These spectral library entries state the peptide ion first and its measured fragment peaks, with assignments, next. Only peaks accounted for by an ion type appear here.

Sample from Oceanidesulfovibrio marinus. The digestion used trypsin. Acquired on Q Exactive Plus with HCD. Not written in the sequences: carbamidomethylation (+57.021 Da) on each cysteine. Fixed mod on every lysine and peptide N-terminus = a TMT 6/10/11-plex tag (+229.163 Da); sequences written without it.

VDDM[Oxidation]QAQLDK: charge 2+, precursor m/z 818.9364
* 230.170 -> 19 (cleaved tag)
* 301.243 -> 4 (a1+)
* 329.238 -> 7 (b1+)
* 376.275 -> 64 (y1+)
* 444.265 -> 8 (b2+)
* 491.302 -> 4 (y2+)
* 531.298 -> 2 (a3+)
* 559.292 -> 13 (b3+)
* 604.386 -> 3 (y3+)
* 786.935 -> 100 (prec-CH4SO++)
* 809.929 -> 5 (prec-H2O++)
* 1014.577 -> 4 (y7-CH4SO+)
* 1197.594 -> 4 (b9-CH4SO+)
* 1261.593 -> 3 (b9+)
Probability: 0.99

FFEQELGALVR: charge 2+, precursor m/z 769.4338
* 112.087 -> 6 (imm. R-NH3)
* 120.081 -> 11 (imm. F)
* 157.108 -> 5 (y1-H2O+)
* 158.092 -> 8 (y1-NH3+)
* 175.119 -> 100 (y1+)
* 230.170 -> 87 (cleaved tag)
* 242.149 -> 6 (internal LGA)
* 257.161 -> 18 (y2-NH3+)
* 274.187 -> 8 (y2+)
* 349.243 -> 27 (a1+)
* 370.244 -> 10 (y3-NH3+)
* 377.238 -> 55 (b1+)
* 387.270 -> 5 (y3+)
* 496.312 -> 5 (a2+)
* 515.329 -> 10 (y5+)
* 524.307 -> 19 (b2+)
* 625.352 -> 8 (a3+)
* 628.414 -> 35 (y6+)
* 653.349 -> 27 (b3+)
* 757.455 -> 9 (y7+)
* 760.424 -> 21 (prec-H2O++)
* 760.921 -> 23 (prec-NH3++)
* 781.407 -> 14 (b4+)
* 885.516 -> 20 (y8+)
* 910.450 -> 44 (b5+)
* 1005.529 -> 21 (b6-H2O+)
* 1014.559 -> 18 (y9+)
* 1023.536 -> 13 (b6+)
* 1080.553 -> 17 (b7+)
* 1151.594 -> 31 (b8+)
* 1161.626 -> 43 (y10+)
* 1264.683 -> 16 (b9+)
Probability: 0.99